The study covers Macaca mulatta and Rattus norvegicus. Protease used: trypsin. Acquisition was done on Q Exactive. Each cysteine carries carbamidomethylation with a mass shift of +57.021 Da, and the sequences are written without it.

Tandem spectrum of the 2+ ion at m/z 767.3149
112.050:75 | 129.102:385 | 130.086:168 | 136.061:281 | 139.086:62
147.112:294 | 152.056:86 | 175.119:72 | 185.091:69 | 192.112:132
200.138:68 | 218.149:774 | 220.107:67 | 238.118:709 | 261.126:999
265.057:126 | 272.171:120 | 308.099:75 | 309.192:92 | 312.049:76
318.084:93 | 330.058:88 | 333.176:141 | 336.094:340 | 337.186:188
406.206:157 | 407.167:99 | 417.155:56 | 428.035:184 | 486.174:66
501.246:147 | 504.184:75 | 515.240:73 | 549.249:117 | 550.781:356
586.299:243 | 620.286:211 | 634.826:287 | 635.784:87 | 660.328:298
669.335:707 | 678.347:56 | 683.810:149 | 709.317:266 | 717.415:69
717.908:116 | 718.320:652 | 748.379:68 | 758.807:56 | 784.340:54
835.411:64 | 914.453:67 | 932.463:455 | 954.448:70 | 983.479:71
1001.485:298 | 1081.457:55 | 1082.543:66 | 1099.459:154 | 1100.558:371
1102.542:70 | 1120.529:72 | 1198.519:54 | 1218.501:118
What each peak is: y1+ +K (147.112); y2+ +A (218.149); y3+ +D (333.176); y5+ +SE (549.249); y6+ +A (620.286); y7+ +K (748.379); y8+ +S (835.411); y9+ +P (932.463); y10+ +S[+79.9663] (1099.459); y11+ +V (1198.519); y13++ +PA (683.810); b2+ +S[+79.9663]P (265.057); b3+ +A (336.094); y1-H2O+ (129.102); y1-NH3+ (130.086); y2-H2O+ (200.138); y9-H2O+ (914.453); y10-H3PO4+ (1001.485); y10-H2O+ (1081.457); y10-H3PO4++ (501.246); y11-H3PO4+ (1100.558); y11-H3PO4++ (550.781); y12-H3PO4++ (586.299); y13-H3PO4++ (634.826); b3-H3PO4+ (238.118); b3-H2O+ (318.084); b4-H3PO4+ (337.186); b4-H2O+ (417.155); b5-H3PO4+ (504.184); b12-H3PO4+ (1218.501); a3+ (308.099); precursor-H3PO4++ (718.320); PS internal (185.091)
Sequence: S[+79.9663]PAVS[+79.9663]PSKASEDAK
Reliability: almost certain, 99%
Modified residues: phosphorylation on S1 and phosphorylation on S5
Elemental formula: C57H98N16O29P2
Error: -0.5 ppm
Source protein: Beta-adducin (Add2, Q05764)
Location: 614-627
Observed mass: 1532.615 Da
Residues whose order the peaks leave open: S10-E11